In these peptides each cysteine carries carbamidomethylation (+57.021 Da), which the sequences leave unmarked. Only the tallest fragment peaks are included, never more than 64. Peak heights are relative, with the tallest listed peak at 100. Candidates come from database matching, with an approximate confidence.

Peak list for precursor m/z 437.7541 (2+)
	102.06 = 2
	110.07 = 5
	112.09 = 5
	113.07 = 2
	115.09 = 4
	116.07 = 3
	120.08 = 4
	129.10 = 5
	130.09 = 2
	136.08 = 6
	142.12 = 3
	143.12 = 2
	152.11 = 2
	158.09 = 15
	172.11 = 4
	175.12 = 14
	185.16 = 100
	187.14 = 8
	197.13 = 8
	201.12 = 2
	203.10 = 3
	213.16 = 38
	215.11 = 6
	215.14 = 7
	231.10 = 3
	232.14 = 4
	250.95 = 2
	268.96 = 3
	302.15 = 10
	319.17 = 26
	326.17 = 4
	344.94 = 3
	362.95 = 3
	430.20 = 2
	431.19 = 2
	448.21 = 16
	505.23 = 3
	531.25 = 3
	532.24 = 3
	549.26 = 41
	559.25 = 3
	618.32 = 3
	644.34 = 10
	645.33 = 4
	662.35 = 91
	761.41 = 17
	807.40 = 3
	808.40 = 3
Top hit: IVITDTGR - probable
Modified residues: none | Chemical formula: C37H67N11O13 | Intensity explained: 76% | Backbone bonds with an ion: 6 of 7 | Observed mass: 873.494 Da
What each peak is: 112.09 is imm. R-NH3, 158.09 is y1-NH3+, 175.12 is y1+, 185.16 is a2+, 187.14 is int IT-CO, 197.13 is int IT-H2O, 213.16 is b2+, 215.11 is y2-NH3+, 215.14 is int IT, 232.14 is y2+, 430.20 is y4-H2O+, 431.19 is y4-NH3+, 448.21 is y4+, 531.25 is y5-H2O+, 532.24 is y5-NH3+, 549.26 is y5+, 644.34 is y6-H2O+, 662.35 is y6+, 761.41 is y7+

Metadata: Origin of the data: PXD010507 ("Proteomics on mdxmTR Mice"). The sample is from Mus musculus. Muscle homogenised in ammonium bicarbonate, desalted, RapiGest denaturation, TCEP reduction, iodoacetamide alkylation, overnight trypsin digestion; nano-LC (Ultimate 3000, 120 min) on Q Exactive, DDA top-10, HCD NCE 30. Recorded for this sample: strain: mdxmTR; material: skeletal muscle. Digestion protease: trypsin. Data were collected on Q Exactive.